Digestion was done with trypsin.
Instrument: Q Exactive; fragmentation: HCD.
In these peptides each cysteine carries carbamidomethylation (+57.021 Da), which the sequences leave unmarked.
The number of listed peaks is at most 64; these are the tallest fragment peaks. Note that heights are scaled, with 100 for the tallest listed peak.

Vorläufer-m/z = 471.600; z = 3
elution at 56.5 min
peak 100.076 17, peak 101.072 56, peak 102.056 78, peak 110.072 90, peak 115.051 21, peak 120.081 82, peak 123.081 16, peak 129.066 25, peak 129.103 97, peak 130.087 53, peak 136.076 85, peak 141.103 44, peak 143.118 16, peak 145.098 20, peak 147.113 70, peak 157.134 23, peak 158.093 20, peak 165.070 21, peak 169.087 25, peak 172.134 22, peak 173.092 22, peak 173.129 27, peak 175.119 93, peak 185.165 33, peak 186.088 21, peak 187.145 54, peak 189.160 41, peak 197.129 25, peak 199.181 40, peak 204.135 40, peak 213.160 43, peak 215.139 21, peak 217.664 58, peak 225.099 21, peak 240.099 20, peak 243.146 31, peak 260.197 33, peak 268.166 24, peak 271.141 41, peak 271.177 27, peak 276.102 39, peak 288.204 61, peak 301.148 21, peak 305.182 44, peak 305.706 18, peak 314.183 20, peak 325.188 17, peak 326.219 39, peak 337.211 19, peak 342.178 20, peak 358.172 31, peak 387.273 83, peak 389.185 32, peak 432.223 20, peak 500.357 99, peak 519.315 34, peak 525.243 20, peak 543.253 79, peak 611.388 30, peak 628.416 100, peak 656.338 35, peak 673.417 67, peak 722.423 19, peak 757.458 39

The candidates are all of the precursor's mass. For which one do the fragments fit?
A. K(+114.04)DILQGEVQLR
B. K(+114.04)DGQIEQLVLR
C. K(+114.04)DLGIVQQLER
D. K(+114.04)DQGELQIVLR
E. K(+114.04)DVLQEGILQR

Answer: B
Matched b and y ions: 3 for A, 9 for B, 2 for C, 7 for D and 2 for E.

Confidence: 0.99
What each peak is:
Imm-Q	101.072
Imm-E	102.056
y1-NH3+	158.093
y1+	175.119
y2-NH3+	271.177
y2+	288.204
b2+	358.172
y3+	387.273
y4+	500.357
y9-H2O++	519.315
b4-H2O+	525.243
b4+	543.253
y5-NH3+	611.388
y5+	628.416
b5+	656.338
y6+	757.458